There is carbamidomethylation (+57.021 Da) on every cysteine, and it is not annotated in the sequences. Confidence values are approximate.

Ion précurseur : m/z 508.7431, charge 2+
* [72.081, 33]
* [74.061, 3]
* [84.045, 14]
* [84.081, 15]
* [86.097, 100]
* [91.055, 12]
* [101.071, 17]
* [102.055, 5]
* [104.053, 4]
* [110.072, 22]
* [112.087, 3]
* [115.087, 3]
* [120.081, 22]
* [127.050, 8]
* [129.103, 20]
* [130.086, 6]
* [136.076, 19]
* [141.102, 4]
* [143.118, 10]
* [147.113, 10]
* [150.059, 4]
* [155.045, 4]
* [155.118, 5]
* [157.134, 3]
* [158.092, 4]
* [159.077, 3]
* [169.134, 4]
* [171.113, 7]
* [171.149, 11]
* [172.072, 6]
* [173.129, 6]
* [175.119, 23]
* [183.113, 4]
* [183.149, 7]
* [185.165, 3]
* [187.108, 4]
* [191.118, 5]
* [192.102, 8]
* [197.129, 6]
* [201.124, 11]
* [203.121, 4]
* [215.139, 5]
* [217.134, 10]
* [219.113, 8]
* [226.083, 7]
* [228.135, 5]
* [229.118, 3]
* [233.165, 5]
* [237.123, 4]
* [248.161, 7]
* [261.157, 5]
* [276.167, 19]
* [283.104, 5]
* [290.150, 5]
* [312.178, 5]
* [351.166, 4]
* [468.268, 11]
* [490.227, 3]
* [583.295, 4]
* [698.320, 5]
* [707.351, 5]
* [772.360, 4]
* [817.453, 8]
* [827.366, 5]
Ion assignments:
- Imm-K-NH3, 84.081
- Imm-F, 120.081
- y1-H2O, 129.103
- y1-NH3, 130.086
- y1, 147.113
- y2-NH3, 187.108
- a2, 217.134
- y3, 261.157
- y6, 490.227
- y9-NH3, 698.320
- y10, 772.360
Best hit: PFGGPAGGDGGK (fair)
Precursor neutral mass: 1015.472 Da

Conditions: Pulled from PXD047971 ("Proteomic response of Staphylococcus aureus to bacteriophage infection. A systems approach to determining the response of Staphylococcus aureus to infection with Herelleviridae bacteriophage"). Source organism: Staphylococcus aureus. Recorded for this sample: strain: SA191REV (sequence type 239); material: cells; medium: LB. The protein sample was treated with trypsin for digestion. The instrument used was Q Exactive HF.